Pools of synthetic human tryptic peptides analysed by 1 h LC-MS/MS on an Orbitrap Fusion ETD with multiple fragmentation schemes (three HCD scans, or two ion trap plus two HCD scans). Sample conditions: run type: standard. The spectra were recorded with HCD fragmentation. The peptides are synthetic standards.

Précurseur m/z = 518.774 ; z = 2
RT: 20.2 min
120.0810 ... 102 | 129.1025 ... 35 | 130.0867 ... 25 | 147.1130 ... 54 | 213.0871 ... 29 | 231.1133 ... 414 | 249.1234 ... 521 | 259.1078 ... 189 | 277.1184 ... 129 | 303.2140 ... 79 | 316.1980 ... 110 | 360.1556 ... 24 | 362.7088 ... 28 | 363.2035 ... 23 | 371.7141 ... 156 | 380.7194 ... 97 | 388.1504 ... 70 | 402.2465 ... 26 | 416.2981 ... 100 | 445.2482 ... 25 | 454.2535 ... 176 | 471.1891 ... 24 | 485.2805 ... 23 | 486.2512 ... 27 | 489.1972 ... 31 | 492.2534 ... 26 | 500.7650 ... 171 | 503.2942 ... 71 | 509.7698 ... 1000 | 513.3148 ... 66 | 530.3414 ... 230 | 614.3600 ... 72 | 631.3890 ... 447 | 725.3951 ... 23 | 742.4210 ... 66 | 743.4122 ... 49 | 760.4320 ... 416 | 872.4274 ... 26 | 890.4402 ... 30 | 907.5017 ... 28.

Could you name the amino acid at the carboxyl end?
Lysine, written K.

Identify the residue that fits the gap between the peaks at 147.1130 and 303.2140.
With a residue mass of 156.1011, arginine (R) matches the gap of 156.1010.

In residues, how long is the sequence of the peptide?
Its length is 8 residues.

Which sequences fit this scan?
EFETNLRK
Confidence in the match: high

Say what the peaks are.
[(120.0810, "F immonium"), (129.1025, "y1-18"), (130.0867, "y1-17"), (147.1130, "y1"), (249.1234, "a2"), (259.1078, "b2-18"), (277.1184, "b2"), (303.2140, "y2"), (316.1980, "y5^2"), (371.7141, "y6-18^2"), (380.7194, "y6^2"), (388.1504, "b3-18"), (416.2981, "y3"), (445.2482, "y7-18^2"), (454.2535, "y7^2"), (485.2805, "int(TNLR)"), (489.1972, "b4-18"), (509.7698, "prec-18^2"), (513.3148, "y4-17"), (530.3414, "y4"), (614.3600, "y5-17"), (631.3890, "y5"), (742.4210, "y6-18"), (743.4122, "y6-17"), (760.4320, "y6"), (872.4274, "b7-18"), (890.4402, "b7"), (907.5017, "y7")]